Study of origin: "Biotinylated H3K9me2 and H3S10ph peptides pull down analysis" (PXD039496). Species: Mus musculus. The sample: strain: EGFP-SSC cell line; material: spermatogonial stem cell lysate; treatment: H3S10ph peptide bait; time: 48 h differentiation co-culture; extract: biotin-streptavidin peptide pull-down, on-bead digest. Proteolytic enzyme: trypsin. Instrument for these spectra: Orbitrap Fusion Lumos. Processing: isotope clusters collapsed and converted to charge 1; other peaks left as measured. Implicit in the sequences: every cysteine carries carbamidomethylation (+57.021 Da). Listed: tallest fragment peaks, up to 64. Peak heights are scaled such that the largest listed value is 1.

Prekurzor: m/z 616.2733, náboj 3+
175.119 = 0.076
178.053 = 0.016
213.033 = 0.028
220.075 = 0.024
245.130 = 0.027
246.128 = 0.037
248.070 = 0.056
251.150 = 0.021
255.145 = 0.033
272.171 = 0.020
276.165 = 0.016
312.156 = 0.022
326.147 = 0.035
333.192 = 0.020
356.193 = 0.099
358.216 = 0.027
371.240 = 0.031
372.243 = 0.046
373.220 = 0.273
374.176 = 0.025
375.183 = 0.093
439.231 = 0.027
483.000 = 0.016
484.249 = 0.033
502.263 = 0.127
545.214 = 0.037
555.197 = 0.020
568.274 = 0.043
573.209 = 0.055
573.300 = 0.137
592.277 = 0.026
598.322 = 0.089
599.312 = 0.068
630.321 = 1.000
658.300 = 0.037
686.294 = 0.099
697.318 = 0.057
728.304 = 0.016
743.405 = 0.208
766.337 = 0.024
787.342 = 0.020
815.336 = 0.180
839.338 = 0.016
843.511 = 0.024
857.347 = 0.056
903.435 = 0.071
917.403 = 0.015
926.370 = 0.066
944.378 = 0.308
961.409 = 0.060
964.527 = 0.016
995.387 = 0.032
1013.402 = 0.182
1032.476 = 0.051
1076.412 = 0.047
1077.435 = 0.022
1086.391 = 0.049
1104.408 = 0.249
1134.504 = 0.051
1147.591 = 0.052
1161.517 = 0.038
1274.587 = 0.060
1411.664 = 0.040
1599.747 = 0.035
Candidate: SCSTHLEECLGAEPTR
Chance of being right: 99%
PTMs: only the fixed ones; Explained intensity: 72%; Backbone bonds with an ion: 13 of 15; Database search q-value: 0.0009; Protein match: Lysine-rich nucleolar protein 1 (Knop1, Q9Z2Q2); Location: 81-96; Measured neutral mass: 1845.798 Da; Order taken from the database: S1-C2, S3-T4
Ions assigned: 175.119 is y1 | 220.075 is a2 | 248.070 is b2 | 251.150 is int. HL | 276.165 is y2 | 326.147 is int. STH | 356.193 is y3-NH3 | 373.220 is y3 | 439.231 is int. STHL | 484.249 is y4-H2O | 502.263 is y4 | 545.214 is a5 | 555.197 is b5-H2O | 573.209 is b5 | 573.300 is y5 | 630.321 is y6 | 658.300 is a6 | 686.294 is b6 | 743.405 is y7 | 787.342 is a7 | 815.336 is b7 | 903.435 is y8 | 926.370 is b8-H2O | 944.378 is b8 | 1032.476 is y9 | 1076.412 is a9 | 1086.391 is b9-H2O | 1104.408 is b9 | 1161.517 is y10 | 1411.664 is y12 | 1599.747 is y14